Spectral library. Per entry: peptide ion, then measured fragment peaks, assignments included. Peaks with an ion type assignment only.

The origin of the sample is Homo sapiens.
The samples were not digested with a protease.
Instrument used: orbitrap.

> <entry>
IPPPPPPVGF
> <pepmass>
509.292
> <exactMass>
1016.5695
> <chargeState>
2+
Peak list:
> Mz 120.081 Int 100 [imm F]
> Mz 166.086 Int 90 [y1]
> Mz 502.303 Int 45 [b5]
> Mz 405.250 Int 30 [b4]
> Mz 223.108 Int 29 [y2]
> Mz 488.288 Int 21 [internal PPPPV]
> Mz 599.355 Int 11 [b6]
> Mz 195.113 Int 10 [internal PP]
> Mz 391.234 Int 9 [internal PPPV]
> Mz 585.339 Int 8 [internal PPPPPV]
> Mz 294.182 Int 8 [internal PPV]
> Mz 377.255 Int 8 [a4]
> Mz 169.134 Int 7 [internal PV-CO]
> Mz 183.149 Int 7 [a2]
> Mz 197.128 Int 7 [internal PV]
> Mz 211.144 Int 6 [b2]
> Mz 613.333 Int 6 [y6]
> Mz 474.307 Int 4 [a5]
> Mz 516.282 Int 4 [y5]
> Mz 308.197 Int 4 [b3]
> Mz 292.166 Int 4 [internal PPP]
> Mz 205.098 Int 4 [y2-H2O]
> Mz 167.118 Int 4 [internal PP-CO]
> Mz 254.151 Int 3 [internal PVG]
Conf.: confident, 98%

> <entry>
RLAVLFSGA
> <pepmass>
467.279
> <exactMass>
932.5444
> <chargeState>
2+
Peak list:
> Mz 553.381 Int 100 [b5]
> Mz 120.081 Int 72 [imm F]
> Mz 672.455 Int 60 [a6]
> Mz 440.298 Int 53 [b4]
> Mz 147.076 Int 43 [y2]
> Mz 525.387 Int 41 [a5]
> Mz 759.487 Int 33 [a7]
> Mz 700.449 Int 27 [b6]
> Mz 145.061 Int 26 [internal SG]
> Mz 412.303 Int 19 [a4]
> Mz 234.109 Int 13 [y3]
> Mz 787.481 Int 12 [b7]
> Mz 341.229 Int 9 [b3]
> Mz 423.272 Int 9 [b4-NH3]
> Mz 117.066 Int 8 [internal SG-CO]
> Mz 844.501 Int 5 [b8]
> Mz 769.469 Int 5 [b7-H2O]
> Mz 207.113 Int 5 [internal FS-CO]
> Mz 536.355 Int 4 [b5-NH3]
> Mz 253.166 Int 4 [b2-NH3]
> Mz 816.507 Int 3 [a8]
> Mz 324.203 Int 3 [b3-NH3]
> Mz 235.108 Int 2 [internal FS]
> Mz 129.066 Int 2 [y2-H2O]
> Mz 363.166 Int 2 [y4-H2O]
> Mz 270.193 Int 2 [b2]
> Mz 313.235 Int 2 [a3]
> Mz 171.113 Int 1 [internal AV]
> Mz 216.098 Int 1 [y3-H2O]
Conf.: confident, 99%

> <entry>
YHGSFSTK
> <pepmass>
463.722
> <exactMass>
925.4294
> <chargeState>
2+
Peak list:
> Mz 763.374 Int 100 [y7]
> Mz 110.071 Int 77 [imm H]
> Mz 626.314 Int 68 [y6]
> Mz 301.130 Int 67 [b2]
> Mz 129.102 Int 49 [y1-H2O]
> Mz 136.076 Int 40 [imm Y]
> Mz 147.113 Int 37 [y1]
> Mz 130.086 Int 36 [y1-NH3]
> Mz 273.135 Int 33 [a2]
> Mz 120.081 Int 26 [imm F]
> Mz 335.193 Int 21 [y3]
> Mz 248.161 Int 21 [y2]
> Mz 195.088 Int 14 [internal HG]
> Mz 230.150 Int 9 [y2-H2O]
> Mz 608.304 Int 9 [y6-H2O]
> Mz 569.294 Int 8 [y5]
> Mz 482.261 Int 8 [y4]
> Mz 358.151 Int 7 [b3]
> Mz 282.120 Int 7 [internal HGS]
> Mz 373.185 Int 6 [y7-H2O++]
> Mz 429.188 Int 6 [internal HGSF]
> Mz 592.253 Int 5 [b5]
> Mz 661.273 Int 5 [b6-H2O]
> Mz 574.242 Int 5 [b5-H2O]
> Mz 235.108 Int 4 [internal SF]
> Mz 379.162 Int 4 [internal GSFS]
> Mz 317.182 Int 3 [y3-H2O]
> Mz 445.184 Int 3 [b4]
Conf.: confident, 99%